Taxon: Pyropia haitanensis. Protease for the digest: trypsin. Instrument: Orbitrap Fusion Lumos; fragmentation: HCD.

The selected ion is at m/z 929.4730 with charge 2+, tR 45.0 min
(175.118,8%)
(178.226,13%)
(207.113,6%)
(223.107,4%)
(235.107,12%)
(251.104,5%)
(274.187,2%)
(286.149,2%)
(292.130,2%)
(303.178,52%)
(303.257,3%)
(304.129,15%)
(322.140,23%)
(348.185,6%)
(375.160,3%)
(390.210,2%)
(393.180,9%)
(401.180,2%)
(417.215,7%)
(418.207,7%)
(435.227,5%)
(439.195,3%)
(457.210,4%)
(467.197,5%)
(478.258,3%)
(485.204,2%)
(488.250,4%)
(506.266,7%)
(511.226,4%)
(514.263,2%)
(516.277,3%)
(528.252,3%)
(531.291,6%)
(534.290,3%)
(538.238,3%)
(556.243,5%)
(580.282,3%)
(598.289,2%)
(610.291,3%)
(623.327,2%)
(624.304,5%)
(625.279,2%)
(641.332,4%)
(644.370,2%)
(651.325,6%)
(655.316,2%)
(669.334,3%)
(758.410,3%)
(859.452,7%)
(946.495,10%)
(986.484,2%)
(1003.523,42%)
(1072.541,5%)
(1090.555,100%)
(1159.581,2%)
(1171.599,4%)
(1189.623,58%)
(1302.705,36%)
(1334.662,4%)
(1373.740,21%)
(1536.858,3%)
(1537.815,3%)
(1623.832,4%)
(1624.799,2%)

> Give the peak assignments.
  175.12 y1 +R
  303.18 y2 +Q
  418.21 y3 +D
  531.29 y4 +L
  644.37 y5 +I
  758.41 y6 +N
  859.45 y7 +T
  946.50 y8 +S
  1003.52 y9 +G
  1090.56 y10 +S
  1189.62 y11 +V
  1302.71 y12 +L
  1373.74 y13 +A
  1623.83 y15 +SY
  235.11 b2 +YA
  322.14 b3 +S
  485.20 b4 +Y
  556.24 b5 +A
  669.33 b6 +L
  286.15 y2-NH3
  401.18 y3-NH3
  514.26 y4-NH3
  986.48 y9-NH3
  1072.54 y10-H2O
  1171.60 y11-H2O
  304.13 b3-H2O
  467.20 b4-H2O
  538.24 b5-H2O
  651.33 b6-H2O
  207.11 a2
  457.21 a4
  641.33 a6
  223.11 int. SY-CO
  251.10 int. SY
  393.18 int. ASYA
  435.23 int. SYAL

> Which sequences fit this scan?
YASYALVSGSTNILDQR (prob. 99%)

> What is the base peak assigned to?
It is y10 at m/z 1090.555: the last 10 residues (SGSTNILDQR), charge 1+.